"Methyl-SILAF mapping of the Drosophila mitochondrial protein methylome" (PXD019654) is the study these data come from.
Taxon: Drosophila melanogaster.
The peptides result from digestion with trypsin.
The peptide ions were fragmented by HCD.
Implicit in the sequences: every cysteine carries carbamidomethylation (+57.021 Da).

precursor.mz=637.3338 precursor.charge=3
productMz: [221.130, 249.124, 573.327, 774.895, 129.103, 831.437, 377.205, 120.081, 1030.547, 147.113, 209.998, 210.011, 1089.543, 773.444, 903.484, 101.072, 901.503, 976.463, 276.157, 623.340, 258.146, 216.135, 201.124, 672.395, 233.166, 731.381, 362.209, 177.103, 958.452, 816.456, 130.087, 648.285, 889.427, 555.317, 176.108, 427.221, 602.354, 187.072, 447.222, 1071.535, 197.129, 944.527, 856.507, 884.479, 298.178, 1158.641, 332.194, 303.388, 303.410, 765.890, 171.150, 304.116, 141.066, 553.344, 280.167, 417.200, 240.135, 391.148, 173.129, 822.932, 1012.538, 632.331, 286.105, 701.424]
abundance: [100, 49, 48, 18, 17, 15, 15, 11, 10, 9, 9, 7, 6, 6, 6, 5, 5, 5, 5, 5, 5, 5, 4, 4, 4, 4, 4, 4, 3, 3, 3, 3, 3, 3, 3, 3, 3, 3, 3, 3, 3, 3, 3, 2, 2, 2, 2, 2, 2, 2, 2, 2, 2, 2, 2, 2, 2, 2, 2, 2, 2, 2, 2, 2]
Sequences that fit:
* TFISTDSKEQTVPVTEK	99%
Mass error: +6.0 ppm
Backbone bonds with an ion: 13 of 16
Protein: Phosphoenolpyruvate carboxykinase [GTP] (Pepck2, Q7JXB5)
Protein's organism: Drosophila melanogaster
Matched peaks:
221.130: a2
249.124: b2
573.327: y5
774.895: y14^2+
129.103: y1-H2O
831.437: y15^2+
377.205: y3
120.081: immonium F
1030.547: y9
147.113: y1
773.444: y7
101.072: immonium Q
901.503: y8
276.157: y2
623.340: y11^2+
258.146: y2-H2O
216.135: internal-SK
201.124: internal-IS
672.395: y6
731.381: y13^2+
362.209: b3
130.087: y1-NH3
555.317: y5-H2O
427.221: internal-PVTE
197.129: internal-VP
884.479: y8-NH3
298.178: internal-TVP
1158.641: y10
765.890: y14-H2O^2+
304.116: internal-STD
280.167: internal-TVP-H2O
417.200: internal-ISTD
391.148: internal-STDS
173.129: internal-IS-CO
1012.538: y9-H2O
286.105: internal-STD-H2O